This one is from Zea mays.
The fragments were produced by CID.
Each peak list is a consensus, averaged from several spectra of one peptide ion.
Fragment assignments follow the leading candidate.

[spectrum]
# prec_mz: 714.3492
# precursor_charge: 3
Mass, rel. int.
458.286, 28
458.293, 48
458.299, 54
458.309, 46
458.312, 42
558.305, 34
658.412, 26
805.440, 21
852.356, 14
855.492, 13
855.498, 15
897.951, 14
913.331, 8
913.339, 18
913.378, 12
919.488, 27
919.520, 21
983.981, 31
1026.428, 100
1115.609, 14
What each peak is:
458.299,y4
658.412,y6
805.440,y7
919.488,y8
1115.609,y10
558.305,y10++
897.951,y16++
983.981,y18++
913.339,b9
1026.428,b10
855.492,y8-CH4SO
Top candidate: SSGDWDAHGLPVNM[+15.9949]TVPLTK
How sure: 0.90
Mods: oxidation on M14; Bonds covered: 8 of 19; Stretches of unproven order: G3-D4, W5-G9, P11-V12, T15-V16, P17-K20